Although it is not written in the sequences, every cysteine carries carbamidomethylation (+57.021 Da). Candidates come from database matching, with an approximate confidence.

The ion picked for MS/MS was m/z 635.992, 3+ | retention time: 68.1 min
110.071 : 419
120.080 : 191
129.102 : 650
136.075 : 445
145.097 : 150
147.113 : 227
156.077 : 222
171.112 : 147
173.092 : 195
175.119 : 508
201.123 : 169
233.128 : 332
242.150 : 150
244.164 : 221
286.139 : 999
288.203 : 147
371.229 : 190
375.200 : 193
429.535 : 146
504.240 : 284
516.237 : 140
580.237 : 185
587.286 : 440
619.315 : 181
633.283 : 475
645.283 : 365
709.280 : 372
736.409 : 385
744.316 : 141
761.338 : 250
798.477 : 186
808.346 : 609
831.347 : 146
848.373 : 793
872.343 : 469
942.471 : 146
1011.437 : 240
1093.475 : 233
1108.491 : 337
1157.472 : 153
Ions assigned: 175.119: y1, 375.200: y3, 504.240: y4, 633.283: y5, 761.338: y6, 848.373: y7, 1011.437: y8, 1108.491: y9, 798.477: b7, 744.316: y6-NH3, 831.347: y7-NH3, 136.075: imm. Y
Shortlist: {"LKQLSVEPYSQEEAER": 0.99}
Formula: C82H132N22O30; Theoretical neutral mass: 1904.9480 Da; Bond coverage: 8 of 15; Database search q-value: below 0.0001; Measured neutral mass: 1904.954 Da; Order taken from the database: L1-E7, A14-E15
Probably mixed in: LGDLYEEEM[Oxidation]R/2 at m/z 635.78, with 171.112: b2, 286.139: b3, 580.237: y4, 709.280: y5, 872.343: y6, 1157.472: y9

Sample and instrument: The material is from Mus musculus. Digestion: trypsin. Precursors were fragmented using HCD; instrument: Orbitrap Exploris 480.